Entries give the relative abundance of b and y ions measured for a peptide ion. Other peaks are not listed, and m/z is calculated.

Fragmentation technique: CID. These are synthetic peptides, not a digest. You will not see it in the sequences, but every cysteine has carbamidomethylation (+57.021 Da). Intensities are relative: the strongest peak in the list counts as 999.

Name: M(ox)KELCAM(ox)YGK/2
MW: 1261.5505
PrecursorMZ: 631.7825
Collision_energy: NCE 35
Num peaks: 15
276.138 266 b2
367.198 200 y3
405.180 333 b3
514.233 133 y4
518.264 200 b4
558.265 133 y9++
585.270 266 y5
678.295 133 b5
745.301 533 y6
749.332 67 b6
858.385 866 y7
896.367 133 b7
987.427 999 y8
1059.431 133 b8
1116.452 133 b9

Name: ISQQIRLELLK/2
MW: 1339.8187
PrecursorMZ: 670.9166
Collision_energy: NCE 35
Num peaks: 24
260.197 160 y2
329.182 10 b3
363.716 10 b6++
373.281 230 y3
420.259 20 b7++
457.241 70 b4
484.780 200 b8++
502.324 60 y4
506.829 30 y8++
541.322 230 b9++
570.325 250 b5
597.864 60 b10++
614.375 659 y10++
615.408 140 y5
726.426 150 b6
771.509 250 y6
839.510 130 b7
884.593 160 y7
968.552 869 b8
1012.651 140 y8
1081.636 959 b9
1140.710 60 y9
1194.720 999 b10
1227.742 40 y10

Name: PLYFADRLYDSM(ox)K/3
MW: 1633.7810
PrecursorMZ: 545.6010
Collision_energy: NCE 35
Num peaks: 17
211.144 70 b2
374.207 30 b3
381.180 90 y3
432.224 20 b7++
464.731 20 y7++
488.766 10 b8++
496.207 10 y4
521.276 10 b4
522.245 20 y8++
557.763 40 y9++
627.811 90 b10++
631.298 180 y10++
659.271 10 y5
671.327 10 b11++
707.340 10 b6
712.829 999 y11++
769.371 200 y12++

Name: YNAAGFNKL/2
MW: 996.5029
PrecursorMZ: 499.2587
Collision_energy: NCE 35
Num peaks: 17
260.197 50 y2
261.158 80 y4++
278.114 390 b2
349.151 260 b3
374.240 80 y3
417.727 20 y8++
420.188 250 b4
433.711 999 b8++
477.209 180 b5
521.308 80 y4
578.330 390 y5
624.278 80 b6
649.367 300 y6
720.404 539 y7
738.321 70 b7
834.447 50 y8
866.416 170 b8

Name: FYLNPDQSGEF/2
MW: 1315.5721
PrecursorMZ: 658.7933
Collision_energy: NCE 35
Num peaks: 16
311.139 280 b2
352.150 20 y3
424.223 220 b3
439.182 100 y4
538.266 849 b4
567.241 210 y5
635.319 130 b5
682.268 30 y6
750.346 50 b6
779.321 999 y7
878.404 180 b7
893.364 440 y8
965.436 70 b8
1006.448 140 y9
1022.458 40 b9
1151.500 390 b10

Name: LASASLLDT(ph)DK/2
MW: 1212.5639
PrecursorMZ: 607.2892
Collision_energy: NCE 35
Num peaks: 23
185.128 130 b2
262.140 60 y2
272.160 80 b3
343.198 40 b4
392.678 20 y6++
430.230 70 b5
436.194 30 y7++
443.154 100 y3
471.713 30 y8++
515.229 220 y9++
543.314 200 b6
550.747 80 y10++
558.181 999 y4
656.398 90 b7
671.265 400 y5
771.425 90 b8
784.349 250 y6
871.381 420 y7
942.418 120 y8
952.439 40 b9
1029.450 809 y9
1067.466 40 b10
1100.487 60 y10

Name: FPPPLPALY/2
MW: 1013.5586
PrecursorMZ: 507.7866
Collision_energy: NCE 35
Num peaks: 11
182.081 509 y1
245.128 60 b2
295.165 150 y2
342.181 10 b3
366.202 60 y3
463.255 999 y4
552.318 709 b5
673.392 20 y6
720.408 140 b7
770.445 10 y7
833.492 929 b8

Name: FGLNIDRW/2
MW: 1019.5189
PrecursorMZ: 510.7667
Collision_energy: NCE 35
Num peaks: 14
205.097 330 y1
318.181 160 b3
352.180 10 y5++
361.198 180 y2
408.722 270 y6++
432.224 220 b4
437.233 20 y7++
476.225 999 y3
545.308 180 b5
589.309 460 y4
660.335 80 b6
703.352 829 y5
816.436 450 y6
873.458 160 y7

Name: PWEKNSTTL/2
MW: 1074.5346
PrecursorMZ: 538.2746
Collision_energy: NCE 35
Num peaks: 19
233.150 190 y2
271.142 10 b4++
284.139 529 b2
328.164 20 b5++
334.197 20 y3
371.680 20 b6++
396.709 20 y7++
413.182 290 b3
421.229 40 y4
422.203 30 b7++
472.727 270 b8++
489.748 110 y8++
655.320 50 b5
663.367 250 y6
742.352 60 b6
792.410 999 y7
843.400 200 b7
944.447 80 b8
978.489 260 y8

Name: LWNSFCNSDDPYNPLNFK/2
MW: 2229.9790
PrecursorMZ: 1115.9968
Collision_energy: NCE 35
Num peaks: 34
408.224 112 y3
414.214 75 b3
501.246 37 b4
521.308 25 y4
611.791 62 y10++
618.361 874 y5
655.307 25 y11++
712.328 62 y12++
732.404 375 y6
792.343 62 y13++
808.345 37 b6
865.878 37 y14++
895.467 37 y7
909.394 50 y15++
922.388 112 b7
966.415 137 y16++
992.520 999 y8
1009.420 137 b8
1059.455 75 y17++
1107.547 300 y9
1124.447 37 b9
1222.574 212 y10
1239.474 450 b10
1309.606 162 y11
1336.526 12 b11
1423.649 162 y12
1499.590 100 b12
1583.679 187 y13
1613.633 362 b13
1710.685 25 b14
1730.748 62 y14
1817.780 50 y15
1823.769 50 b15
1937.812 62 b16

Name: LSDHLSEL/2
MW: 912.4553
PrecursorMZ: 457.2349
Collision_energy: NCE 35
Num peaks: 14
132.102 80 y1
201.123 50 b2
227.108 10 b4++
261.145 50 y2
327.166 20 b6++
348.177 70 y3
391.688 420 b7++
400.693 50 y7++
566.293 170 b5
598.320 10 y5
653.325 280 b6
713.346 120 y6
782.368 999 b7
800.378 160 y7

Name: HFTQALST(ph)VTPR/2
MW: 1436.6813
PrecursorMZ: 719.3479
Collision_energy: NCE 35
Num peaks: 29
272.172 649 y2
285.135 999 b2
349.685 30 b6++
370.671 40 y6++
373.219 949 y3
386.182 80 b3
393.201 30 b7++
427.213 90 y7++
472.288 500 y4
483.708 30 b8++
514.241 210 b4
526.760 60 y9++
533.242 70 b9++
577.284 20 y10++
585.278 280 b5
632.292 130 b11++
650.818 160 y11++
653.302 430 y5
698.362 799 b6
740.334 240 y6
785.394 130 b7
853.418 230 y7
924.455 290 y8
966.408 40 b8
1052.514 40 y9
1065.476 180 b9
1153.561 829 y10
1166.524 290 b10
1300.630 140 y11

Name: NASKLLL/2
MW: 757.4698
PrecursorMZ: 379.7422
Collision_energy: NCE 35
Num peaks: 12
132.102 100 y1
186.087 414 b2
245.186 29 y2
287.202 14 y5++
314.195 71 b6++
322.721 43 y6++
358.270 14 y3
486.365 43 y4
514.298 29 b5
573.397 999 y5
627.382 243 b6
644.434 43 y6

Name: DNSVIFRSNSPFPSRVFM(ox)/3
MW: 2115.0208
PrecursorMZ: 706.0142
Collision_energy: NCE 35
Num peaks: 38
230.077 30 b2
313.122 40 y2
317.109 30 b3
376.692 150 y6++
412.190 20 y3
416.178 60 b4
450.226 20 y7++
460.235 10 b8++
498.752 320 y8++
517.257 20 b9++
529.262 70 b5
542.268 90 y9++
560.773 100 b10++
568.291 30 y4
599.290 50 y10++
609.299 60 b11++
642.806 100 y11++
655.323 30 y5
676.330 70 b6
682.833 250 b12++
720.856 70 y12++
752.376 480 y6
774.876 10 b14++
794.390 400 y13++
832.431 50 b7
850.932 999 y14++
852.926 60 b15++
899.444 60 y7
900.467 280 y15++
902.460 150 b16++
919.463 40 b8
943.983 270 y16++
975.995 110 b17++
996.497 180 y8
1033.506 60 b9
1083.529 20 y9
1120.538 130 b10
1364.659 20 b12